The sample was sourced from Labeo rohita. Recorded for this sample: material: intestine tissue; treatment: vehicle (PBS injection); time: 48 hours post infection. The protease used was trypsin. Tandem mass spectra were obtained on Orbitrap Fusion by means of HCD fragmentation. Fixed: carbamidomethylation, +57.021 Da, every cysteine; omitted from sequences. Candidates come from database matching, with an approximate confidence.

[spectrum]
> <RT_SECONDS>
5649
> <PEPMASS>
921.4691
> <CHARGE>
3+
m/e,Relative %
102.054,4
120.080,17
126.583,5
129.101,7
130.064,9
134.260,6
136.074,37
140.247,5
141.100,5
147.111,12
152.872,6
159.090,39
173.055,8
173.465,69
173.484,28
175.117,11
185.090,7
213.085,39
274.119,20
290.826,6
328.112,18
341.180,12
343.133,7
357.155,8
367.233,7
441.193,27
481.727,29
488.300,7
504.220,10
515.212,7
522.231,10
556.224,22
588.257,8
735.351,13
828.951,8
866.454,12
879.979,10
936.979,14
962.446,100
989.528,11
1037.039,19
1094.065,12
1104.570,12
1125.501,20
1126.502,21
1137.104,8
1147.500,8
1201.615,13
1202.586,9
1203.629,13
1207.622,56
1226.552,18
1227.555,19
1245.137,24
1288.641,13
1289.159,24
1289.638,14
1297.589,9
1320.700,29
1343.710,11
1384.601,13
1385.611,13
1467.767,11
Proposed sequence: WSSESITVDTPDKIVDTATEVLVEK [fairly confident]
Mods: none | Molecular formula: C121H196N28O45 | Theoretical neutral mass: 2761.3909 Da | Explained intensity: 23% | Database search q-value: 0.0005 | Observed mass: 2761.385 Da
Identified fragments:
- 159.090: imm(W)
- 1245.137: y23++
- 274.119: b2+
- 1037.039: y19++
- 936.979: y17++
- 1203.629: y11+
- 1201.615: y22++
- 1288.641: y24++
- 147.111: y1+
- 1104.570: y10+
- 989.528: y9+
- 130.064: y2-NH3++
- 828.951: y15++
- 1137.104: y21++
- 129.101: y1-H2O+
- 343.133: b3-H2O+
- 488.300: y4+
- 102.054: imm(E)